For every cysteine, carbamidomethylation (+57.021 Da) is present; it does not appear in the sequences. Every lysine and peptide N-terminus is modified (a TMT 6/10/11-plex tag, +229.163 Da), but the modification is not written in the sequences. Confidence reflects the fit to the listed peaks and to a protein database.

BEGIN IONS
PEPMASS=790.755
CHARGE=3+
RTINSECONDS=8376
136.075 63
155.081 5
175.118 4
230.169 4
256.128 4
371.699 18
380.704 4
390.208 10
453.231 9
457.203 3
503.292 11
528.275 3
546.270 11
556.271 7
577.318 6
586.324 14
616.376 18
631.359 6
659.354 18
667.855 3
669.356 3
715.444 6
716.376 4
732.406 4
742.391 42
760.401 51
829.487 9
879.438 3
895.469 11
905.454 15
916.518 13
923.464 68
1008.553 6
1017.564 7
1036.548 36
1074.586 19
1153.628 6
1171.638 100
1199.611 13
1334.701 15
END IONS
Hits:
1. DGSGLTYIYPGTSNVILGGTR - 99%
Modifications: only the fixed ones | Molecular formula: C102[13C]4H169N26[15N]O34 | Theoretical neutral mass: 2369.2430 Da | Matched intensity: 93% | Bond coverage: 15 of 20 | Protein: D-aspartate oxidase (DDO, A0ABI7VYI5) | Protein positions: 250-270 | Organism: Felis catus | Observed mass: 2369.243 Da | Residues whose order the peaks leave open: D1-G4, G18-T20
Fragment assignments: y12 at 1171.638, b7 at 923.464, imm(Y) at 136.075, b6 at 760.401, b6-H2O at 742.391, b8 at 1036.548, y11 at 1074.586, y6 at 616.376, b5 at 659.354, y13 at 1334.701, b7-H2O at 905.454, y12++ at 586.324, y9 at 916.518, b9 at 1199.611, b4 at 546.270, y5 at 503.292, a7 at 895.469, y4 at 390.208, y8 at 829.487, y10 at 1017.564, internal PGTSNV at 556.271, a5 at 631.359, y12-H2O at 1153.628, a8 at 1008.553, y7 at 715.444, y12-H2O++ at 577.318, internal PG at 155.081, a6 at 732.406, tag ion at 230.169, internal PGT at 256.128, y1 at 175.118, y13++ at 667.855, internal PGTSN at 457.203

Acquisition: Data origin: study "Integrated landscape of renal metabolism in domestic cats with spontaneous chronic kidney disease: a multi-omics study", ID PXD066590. The sample under study is from Felis catus. The sample: material: kidney cortex. Enzyme used for proteolysis: trypsin. Measured on Orbitrap Fusion Lumos.